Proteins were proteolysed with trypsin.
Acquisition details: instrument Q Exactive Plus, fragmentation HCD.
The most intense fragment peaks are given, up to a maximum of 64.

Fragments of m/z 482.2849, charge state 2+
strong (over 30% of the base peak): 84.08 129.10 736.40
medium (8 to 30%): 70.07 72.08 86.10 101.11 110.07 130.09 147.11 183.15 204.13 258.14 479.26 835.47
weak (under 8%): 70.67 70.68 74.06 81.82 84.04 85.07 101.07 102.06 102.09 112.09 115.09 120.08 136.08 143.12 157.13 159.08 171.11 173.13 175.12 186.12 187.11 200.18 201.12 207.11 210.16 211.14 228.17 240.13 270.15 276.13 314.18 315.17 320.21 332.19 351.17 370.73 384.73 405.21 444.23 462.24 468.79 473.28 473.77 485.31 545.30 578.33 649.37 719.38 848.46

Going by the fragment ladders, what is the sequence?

The precursor m/z of 482.2849 at charge 2+ translates to a neutral mass of 962.555 Da.

Reading from the C-terminal end, the y series starts at water plus a proton (19.018):
y1 147.11: +128.09 = K
y2 204.13: +57.02 = G
y3 332.19: +128.06 = Q
y4 479.26: +147.07 = F
y5 578.33: +99.07 = V
y6 649.37: +71.04 = A
y7 736.40: +87.03 = S
y8 835.47: +99.07 = V
Last y -> MH+ (whole peptide): 128.09 = K

From the N-terminus, the b series, with one proton (1.007) as its origin:
b2 228.17: +227.16 = a gap, perhaps K + V
b(n) 485.31: +257.14 = a gap, perhaps E + K, or R + T

The matched sequence, KVSAVFQGK, has a theoretical mass of 962.555 Da.

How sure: 99%
Annotated peaks: 147.11 [y1] | 204.13 [y2] | 332.19 [y3] | 479.26 [y4] | 240.13 [y4^2+] | 578.33 [y5] | 649.37 [y6] | 736.40 [y7] | 835.47 [y8] | 228.17 [b2] | 485.31 [b5] | 129.10 [y1-18] | 130.09 [y1-17] | 186.12 [y2-18] | 187.11 [y2-17] | 314.18 [y3-18] | 315.17 [y3-17] | 462.24 [y4-17] | 719.38 [y7-17] | 210.16 [b2-18] | 211.14 [b2-17] | 101.11 [a1] | 200.18 [a2] | 473.28 [prec-18^2+] | 473.77 [prec-17^2+] | 258.14 [VSA internal] | 405.21 [SAVF internal] | 72.08 [imm V] | 84.04 [imm Q-17] | 84.08 [imm K-17] | 101.07 [imm Q] | 120.08 [imm F]